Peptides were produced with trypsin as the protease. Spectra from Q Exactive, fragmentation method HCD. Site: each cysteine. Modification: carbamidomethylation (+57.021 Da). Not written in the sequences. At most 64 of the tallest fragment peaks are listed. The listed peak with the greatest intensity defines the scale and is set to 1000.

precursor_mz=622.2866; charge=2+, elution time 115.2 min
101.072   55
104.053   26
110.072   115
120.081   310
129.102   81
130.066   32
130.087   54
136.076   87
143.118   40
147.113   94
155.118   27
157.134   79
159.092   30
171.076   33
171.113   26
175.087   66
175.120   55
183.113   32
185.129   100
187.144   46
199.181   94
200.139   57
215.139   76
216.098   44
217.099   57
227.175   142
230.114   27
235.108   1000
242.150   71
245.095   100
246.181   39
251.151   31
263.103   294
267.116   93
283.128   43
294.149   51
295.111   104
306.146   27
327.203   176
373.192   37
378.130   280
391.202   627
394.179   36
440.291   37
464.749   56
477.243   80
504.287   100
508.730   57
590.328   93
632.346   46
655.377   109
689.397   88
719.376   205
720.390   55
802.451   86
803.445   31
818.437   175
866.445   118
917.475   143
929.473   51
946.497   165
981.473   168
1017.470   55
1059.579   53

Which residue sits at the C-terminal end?
It is lysine (K).

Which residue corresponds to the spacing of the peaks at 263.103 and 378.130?
Gap: 115.027 | Match: aspartate (D) | Residue mass: 115.027

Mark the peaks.
  147.113 y1 +K
  294.149 y2 +M[Oxidation]
  391.202 y3 +P
  504.287 y4 +L
  632.346 y5 +Q
  719.376 y6 +S
  866.445 y7 +F
  981.473 y8 +D
  263.103 b2 +DF
  378.130 b3 +D
  129.102 y1-H2O
  130.087 y1-NH3
  327.203 y3-CH4SO
  373.192 y3-H2O
  440.291 y4-CH4SO
  655.377 y6-CH4SO
  802.451 y7-CH4SO
  917.475 y8-CH4SO
  245.095 b2-H2O
  235.108 a2
  216.098 int. SQ
  242.150 int. QL
  101.072 imm Q
  104.053 imm M
  120.081 imm F

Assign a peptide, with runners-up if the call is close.
1. DFDFSQLPM[Oxidation]K - 0.99

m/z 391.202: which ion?
The m/z 391.202 peak is y3, meaning the last 3 residues (PMK), charge 1+.